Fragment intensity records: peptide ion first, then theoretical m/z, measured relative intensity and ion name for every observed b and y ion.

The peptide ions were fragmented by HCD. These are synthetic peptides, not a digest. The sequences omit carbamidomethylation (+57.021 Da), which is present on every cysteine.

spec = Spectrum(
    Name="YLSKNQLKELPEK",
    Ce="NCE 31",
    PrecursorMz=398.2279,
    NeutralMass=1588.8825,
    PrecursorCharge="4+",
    msms={147.11: (1.000, "y1"), 187.11: (0.216, "y3++"), 276.16: (0.135, "y2"), 277.15: (0.135, "b2"), 372.22: (0.135, "y6++"), 373.21: (0.865, "y3"), 409.57: (0.054, "y10+++"), 438.59: (0.514, "y11+++"), 438.92: (0.406, "b11+++"), 476.28: (0.216, "y12+++"), 486.29: (0.135, "y4"), 549.81: (0.270, "y9++"), 552.81: (0.054, "b9++"), 613.86: (0.162, "y10++"), 615.33: (0.216, "y5"), 657.37: (0.324, "y11++"), 657.87: (0.270, "b11++"), 743.43: (0.108, "y6"), 856.51: (0.081, "y7"), 1098.62: (0.027, "y9")}
)

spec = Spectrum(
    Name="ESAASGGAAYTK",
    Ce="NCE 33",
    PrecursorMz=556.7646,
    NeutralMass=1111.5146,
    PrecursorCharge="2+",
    msms={147.11: (0.160, "y1"), 217.08: (0.160, "b2"), 248.16: (0.400, "y2"), 288.12: (0.170, "b3"), 359.16: (0.050, "b4"), 377.69: (0.040, "y8++"), 411.22: (0.380, "y3"), 482.26: (0.250, "y4"), 553.30: (0.110, "y5"), 610.32: (0.230, "y6"), 667.34: (0.680, "y7"), 754.37: (1.000, "y8"), 825.41: (0.410, "y9"), 896.45: (0.210, "y10"), 983.48: (0.050, "y11")}
)

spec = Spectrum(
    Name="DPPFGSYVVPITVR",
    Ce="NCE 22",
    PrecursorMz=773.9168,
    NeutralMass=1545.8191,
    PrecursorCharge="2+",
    msms={175.12: (0.040, "y1"), 213.09: (0.240, "b2"), 274.19: (0.020, "y2"), 310.14: (0.150, "b3"), 375.24: (0.070, "y3"), 457.21: (0.190, "b4"), 488.32: (0.020, "y4"), 514.23: (0.140, "b5"), 585.37: (0.820, "y5"), 601.26: (0.140, "b6"), 667.88: (1.000, "y12++"), 684.44: (0.340, "y6"), 716.40: (0.480, "y13++"), 764.33: (0.150, "b7"), 783.51: (0.300, "y7"), 863.39: (0.220, "b8"), 946.57: (0.190, "y8"), 962.46: (0.460, "b9"), 1033.60: (0.140, "y9"), 1090.63: (0.250, "y10"), 1172.60: (0.020, "b11"), 1237.69: (0.080, "y11"), 1334.75: (0.190, "y12"), 1372.71: (0.010, "b13")}
)

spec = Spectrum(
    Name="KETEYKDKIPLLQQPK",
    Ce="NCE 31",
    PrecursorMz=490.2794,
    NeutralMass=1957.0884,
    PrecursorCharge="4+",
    msms={147.11: (0.140, "y1"), 244.17: (0.510, "y2"), 250.65: (0.030, "y4++"), 258.14: (0.060, "b2"), 307.19: (0.090, "y5++"), 359.19: (0.030, "b3"), 372.22: (0.150, "y3"), 379.20: (0.030, "b9+++"), 411.56: (0.250, "b10+++"), 412.26: (0.670, "y7++"), 436.61: (0.040, "y11+++"), 447.71: (0.040, "b7++"), 449.25: (0.130, "b11+++"), 468.80: (0.020, "y8++"), 486.94: (0.040, "b12+++"), 488.24: (0.180, "b4"), 490.96: (0.220, "y12+++"), 500.28: (0.550, "y4"), 511.76: (0.200, "b8++"), 529.63: (0.030, "b13+++"), 567.66: (0.170, "y14+++"), 568.30: (0.330, "b9++"), 590.36: (0.040, "y10++"), 604.67: (0.020, "b15+++"), 610.67: (0.040, "y15+++"), 613.37: (1.000, "y5"), 616.83: (0.130, "b10++"), 651.30: (0.060, "b5"), 654.41: (0.040, "y11++"), 673.37: (0.140, "b11++"), 726.45: (0.230, "y6"), 729.91: (0.040, "b12++"), 779.39: (0.020, "b6"), 793.94: (0.020, "b13++"), 800.46: (0.010, "y13++"), 823.50: (0.320, "y7"), 894.42: (0.050, "b7"), 1135.60: (0.010, "b9")}
)

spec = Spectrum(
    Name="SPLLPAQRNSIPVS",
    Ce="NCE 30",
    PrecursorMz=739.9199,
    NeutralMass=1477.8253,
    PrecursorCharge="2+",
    msms={185.09: (0.080, "b2"), 205.12: (0.020, "y2"), 298.18: (0.620, "b3"), 302.17: (0.440, "y3"), 411.26: (0.270, "b4"), 532.80: (0.060, "b10++"), 589.34: (0.050, "b11++"), 971.53: (0.030, "y9"), 1064.58: (0.060, "b10"), 1068.58: (1.000, "y10"), 1177.67: (0.410, "b11"), 1181.66: (0.090, "y11"), 1294.75: (0.040, "y12")}
)

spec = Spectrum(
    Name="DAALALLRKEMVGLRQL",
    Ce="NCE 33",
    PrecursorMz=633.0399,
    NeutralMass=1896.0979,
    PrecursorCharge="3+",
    msms={132.10: (0.030, "y1"), 187.07: (0.610, "b2"), 258.11: (0.690, "b3"), 371.19: (0.110, "b4"), 416.26: (0.010, "y3"), 442.23: (0.060, "b5"), 529.35: (0.010, "y4"), 537.31: (0.010, "y9++"), 541.32: (0.040, "b10++"), 555.31: (0.010, "b6"), 586.37: (0.130, "y5"), 606.84: (0.020, "b11++"), 615.36: (0.070, "y10++"), 671.90: (0.200, "y11++"), 685.44: (0.070, "y6"), 728.45: (0.360, "y12++"), 763.96: (1.000, "y13++"), 816.48: (0.060, "y7"), 820.51: (0.450, "y14++"), 856.02: (0.310, "y15++"), 945.52: (0.020, "y8"), 1073.61: (0.020, "y9")}
)

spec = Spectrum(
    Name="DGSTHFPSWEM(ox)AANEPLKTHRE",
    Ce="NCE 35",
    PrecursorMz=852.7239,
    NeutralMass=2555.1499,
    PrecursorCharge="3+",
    msms={148.06: (0.110, "y1"), 304.16: (0.110, "y2"), 440.75: (0.220, "y7++"), 441.22: (0.150, "y3"), 498.19: (0.370, "b5"), 542.27: (0.410, "y4"), 572.74: (0.090, "b10++"), 597.81: (0.060, "y10++"), 633.33: (0.050, "y11++"), 645.26: (0.470, "b6"), 646.26: (0.210, "b11++"), 670.36: (0.210, "y5"), 783.45: (0.090, "y6"), 829.35: (0.090, "b8"), 880.50: (1.000, "y7"), 956.45: (0.130, "y16++"), 1009.54: (0.140, "y8"), 1015.43: (0.140, "b9"), 1123.59: (0.280, "y9"), 1144.47: (0.110, "b10"), 1194.62: (0.150, "y10"), 1265.66: (0.070, "y11")}
)

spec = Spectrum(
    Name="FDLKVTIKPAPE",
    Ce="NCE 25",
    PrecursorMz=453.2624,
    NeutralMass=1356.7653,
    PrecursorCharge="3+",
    msms={148.06: (0.120, "y1"), 245.11: (0.660, "y2"), 263.10: (0.310, "b2"), 302.18: (0.030, "b5++"), 316.15: (0.020, "y3"), 352.70: (0.060, "b6++"), 376.19: (0.070, "b3"), 378.22: (0.010, "y7++"), 413.20: (0.140, "y4"), 473.29: (0.010, "b8++"), 491.80: (0.140, "y9++"), 504.28: (0.070, "b4"), 521.82: (0.100, "b9++"), 541.30: (0.260, "y5"), 548.34: (0.500, "y10++"), 557.34: (1.000, "b10++"), 603.35: (0.110, "b5"), 605.86: (0.970, "b11++"), 654.38: (0.180, "y6"), 704.40: (0.150, "b6"), 755.43: (0.240, "y7"), 817.48: (0.160, "b7"), 854.50: (0.210, "y8"), 945.58: (0.020, "b8"), 982.59: (0.010, "y9")}
)

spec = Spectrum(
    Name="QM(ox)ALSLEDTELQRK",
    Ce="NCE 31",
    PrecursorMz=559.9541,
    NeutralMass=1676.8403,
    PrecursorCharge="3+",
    msms={147.11: (0.100, "y1"), 272.68: (0.050, "y4++"), 276.10: (0.050, "b2"), 303.21: (0.040, "y2"), 337.20: (0.020, "y5++"), 387.73: (0.210, "y6++"), 431.27: (0.130, "y3"), 445.24: (0.120, "y7++"), 509.76: (0.200, "y8++"), 544.36: (0.240, "y4"), 547.25: (0.050, "b5"), 566.30: (0.270, "y9++"), 609.82: (1.000, "y10++"), 660.34: (0.020, "b6"), 666.36: (0.380, "y11++"), 673.40: (0.150, "y5"), 701.88: (0.650, "y12++"), 766.37: (0.020, "b13++"), 774.45: (0.230, "y6"), 789.38: (0.040, "b7"), 889.47: (0.280, "y7"), 1018.52: (0.200, "y8"), 1131.60: (0.020, "y9"), 1218.63: (0.060, "y10")}
)

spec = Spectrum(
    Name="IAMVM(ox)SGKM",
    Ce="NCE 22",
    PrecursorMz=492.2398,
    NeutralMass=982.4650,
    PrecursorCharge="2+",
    msms={150.06: (0.180, "y1"), 185.13: (0.700, "b2"), 278.15: (0.030, "y2"), 316.17: (0.120, "b3"), 334.66: (0.010, "y6++"), 335.17: (0.050, "y3"), 400.18: (0.450, "y7++"), 415.24: (0.070, "b4"), 417.71: (0.110, "b8++"), 422.21: (0.160, "y4"), 435.70: (0.120, "y8++"), 562.27: (0.080, "b5"), 569.24: (0.240, "y5"), 649.30: (0.020, "b6"), 668.31: (0.290, "y6"), 706.33: (0.040, "b7"), 799.35: (1.000, "y7"), 834.42: (0.090, "b8"), 870.39: (0.530, "y8")}
)

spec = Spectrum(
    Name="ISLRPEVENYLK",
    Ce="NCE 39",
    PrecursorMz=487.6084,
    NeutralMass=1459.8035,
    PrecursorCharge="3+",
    msms={147.11: (1.000, "y1"), 201.12: (0.290, "b2"), 260.20: (0.619, "y2"), 383.21: (0.013, "y6++"), 423.26: (0.145, "y3"), 470.31: (0.039, "b4"), 537.30: (0.105, "y4"), 567.36: (0.026, "b5"), 574.31: (0.026, "y9++"), 630.85: (0.118, "y10++"), 666.35: (0.079, "y5"), 674.37: (0.474, "y11++"), 696.40: (0.132, "b6"), 765.41: (0.053, "y6"), 795.47: (0.026, "b7"), 894.46: (0.013, "y7"), 924.51: (0.039, "b8"), 991.51: (0.118, "y8"), 1038.56: (0.053, "b9"), 1201.62: (0.132, "b10")}
)